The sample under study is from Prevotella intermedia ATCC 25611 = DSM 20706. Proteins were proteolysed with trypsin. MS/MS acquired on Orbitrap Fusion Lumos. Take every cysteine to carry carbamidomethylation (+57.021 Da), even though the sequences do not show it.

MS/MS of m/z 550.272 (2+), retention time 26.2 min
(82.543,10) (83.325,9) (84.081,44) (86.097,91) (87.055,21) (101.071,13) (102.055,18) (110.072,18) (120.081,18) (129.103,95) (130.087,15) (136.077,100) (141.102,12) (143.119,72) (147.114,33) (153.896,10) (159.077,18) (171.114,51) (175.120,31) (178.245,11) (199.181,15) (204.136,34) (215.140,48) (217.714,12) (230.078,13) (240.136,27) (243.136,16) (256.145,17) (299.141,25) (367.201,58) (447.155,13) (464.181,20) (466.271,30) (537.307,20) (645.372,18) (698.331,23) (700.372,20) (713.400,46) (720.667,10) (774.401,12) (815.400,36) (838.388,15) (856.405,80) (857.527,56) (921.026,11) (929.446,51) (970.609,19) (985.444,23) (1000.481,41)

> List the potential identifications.
#1 VANDYAVYGK [0.99]

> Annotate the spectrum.
84.081 K-NH3 immonium, 87.055 N immonium, 129.103 y1-H2O, 130.087 y1-NH3, 136.077 Y immonium, 143.119 a2, 147.114 y1, 171.114 b2, 204.136 y2, 367.201 y3, 464.181 int ANDY, 466.271 y4, 537.307 y5, 700.372 y6, 815.400 y7, 929.446 y8, 1000.481 y9

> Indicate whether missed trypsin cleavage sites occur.
No site was missed.

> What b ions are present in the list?
b2.

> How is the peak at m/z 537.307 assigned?
You are looking at y5 at m/z 537.307, which corresponds to the last 5 residues (AVYGK), charge 1+.

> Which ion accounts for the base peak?
The ion at m/z 136.077 is Y immonium, corresponding to the immonium ion of tyrosine.